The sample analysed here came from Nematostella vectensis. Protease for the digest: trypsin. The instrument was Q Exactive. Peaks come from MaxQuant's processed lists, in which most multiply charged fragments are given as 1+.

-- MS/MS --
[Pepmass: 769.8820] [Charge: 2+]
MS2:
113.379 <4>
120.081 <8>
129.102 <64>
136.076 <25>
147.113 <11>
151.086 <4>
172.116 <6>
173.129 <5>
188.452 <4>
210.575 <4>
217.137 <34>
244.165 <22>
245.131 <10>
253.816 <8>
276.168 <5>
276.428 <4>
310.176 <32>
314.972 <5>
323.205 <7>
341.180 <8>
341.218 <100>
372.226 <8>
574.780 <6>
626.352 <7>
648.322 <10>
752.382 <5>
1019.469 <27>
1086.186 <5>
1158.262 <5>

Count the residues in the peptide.
Residues: 13.

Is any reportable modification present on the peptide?
Negative.

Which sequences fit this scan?
MIFKDDYPSTPPK [0.99]

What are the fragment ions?
y1 at 147.11 | y2 at 244.17 | y3 at 341.22 | y6 at 626.35 | y9 at 1019.47 | b2 at 245.13 | y1-H2O at 129.10 | y3-H2O at 323.21 | a2 at 217.14 | internal FK at 276.17 | Imm-F at 120.08 | Imm-Y at 136.08

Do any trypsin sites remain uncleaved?
1 skipped, after K4.